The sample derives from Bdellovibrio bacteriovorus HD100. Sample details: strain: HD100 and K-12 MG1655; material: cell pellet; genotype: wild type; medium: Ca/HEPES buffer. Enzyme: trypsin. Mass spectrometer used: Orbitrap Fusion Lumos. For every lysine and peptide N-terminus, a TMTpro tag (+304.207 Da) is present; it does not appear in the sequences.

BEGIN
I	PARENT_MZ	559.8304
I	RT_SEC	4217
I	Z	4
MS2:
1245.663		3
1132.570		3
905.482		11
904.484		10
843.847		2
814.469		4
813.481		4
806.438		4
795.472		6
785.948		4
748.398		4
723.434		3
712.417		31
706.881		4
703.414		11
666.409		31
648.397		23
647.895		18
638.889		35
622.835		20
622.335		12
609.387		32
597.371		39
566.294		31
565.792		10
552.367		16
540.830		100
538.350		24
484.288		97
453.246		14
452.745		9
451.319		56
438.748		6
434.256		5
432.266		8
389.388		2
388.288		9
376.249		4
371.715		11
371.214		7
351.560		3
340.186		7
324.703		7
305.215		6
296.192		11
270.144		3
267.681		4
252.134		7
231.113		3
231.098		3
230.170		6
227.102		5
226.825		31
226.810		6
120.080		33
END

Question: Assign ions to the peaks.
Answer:
b4^2 540.830
b3^2 484.288
y1 451.319
b5^2 597.371
b6-H2O^2 638.889
immonium F 120.080
y3 609.387
b7^2 712.417
y4 666.409
y4-H2O 648.397
b6^2 647.895
y2 552.367
y3-H2O^2 296.192
b7-H2O^2 703.414
y4-H2O^2 324.703
intact tag 305.215
y5-H2O 795.472
b9^2 814.469
y5 813.481
b8^2 785.948
y2-H2O^2 267.681
int(TE) 231.098

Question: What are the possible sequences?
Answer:
* DKDIITEFGGTK, probability 99%

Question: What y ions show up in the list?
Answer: y1, y2, y3, y4 and y5.

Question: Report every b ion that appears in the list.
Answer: b3, b4, b5, b6, b7, b8 and b9.

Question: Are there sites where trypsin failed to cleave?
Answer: No cut occurred after K2, so the count is 1.